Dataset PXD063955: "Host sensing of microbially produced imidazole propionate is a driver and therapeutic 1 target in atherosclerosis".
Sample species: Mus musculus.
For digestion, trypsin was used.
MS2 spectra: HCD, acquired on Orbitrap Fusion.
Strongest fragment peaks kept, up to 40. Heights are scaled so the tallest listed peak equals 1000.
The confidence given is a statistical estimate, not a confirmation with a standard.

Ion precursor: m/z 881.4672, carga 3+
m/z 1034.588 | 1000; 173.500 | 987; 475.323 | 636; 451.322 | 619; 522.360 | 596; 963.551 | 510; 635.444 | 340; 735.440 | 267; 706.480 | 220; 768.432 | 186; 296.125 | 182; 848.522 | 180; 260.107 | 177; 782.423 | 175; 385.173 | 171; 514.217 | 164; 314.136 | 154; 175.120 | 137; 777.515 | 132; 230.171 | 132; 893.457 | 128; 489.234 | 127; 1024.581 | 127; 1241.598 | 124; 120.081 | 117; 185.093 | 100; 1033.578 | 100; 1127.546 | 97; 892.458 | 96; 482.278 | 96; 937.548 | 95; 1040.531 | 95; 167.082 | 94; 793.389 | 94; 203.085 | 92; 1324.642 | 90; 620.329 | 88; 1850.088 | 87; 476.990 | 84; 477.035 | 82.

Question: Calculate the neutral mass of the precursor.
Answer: Applying (m/z − 1.00728) × 3 yields 2641.380 Da.

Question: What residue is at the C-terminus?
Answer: Lysine, written K.

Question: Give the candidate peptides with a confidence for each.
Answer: [TMTpro]-GIPYLDAPSEAEASC[Carbamidomethyl]AALAK[TMTpro]
Confidence in the match: high
Not ruled out: none close

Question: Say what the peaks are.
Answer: 167.082 int PS-H2O, 185.093 int PS, 296.125 int PSE-H2O, 314.136 int PSE, 385.173 int APSE, 451.322 y1, 475.323 b2, 489.234 int PYLD, 514.217 int PSEAE, 522.360 y2, 635.444 y3, 706.480 y4, 735.440 b4, 777.515 y5, 848.522 b5, 937.548 y6, 963.551 b6, 1024.581 y7, 1034.588 b7

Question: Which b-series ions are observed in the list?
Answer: b2, b4, b5, b6 and b7.

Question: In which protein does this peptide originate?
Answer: Flap endonuclease 1 (Fen1, P39749), residues 147 to 166.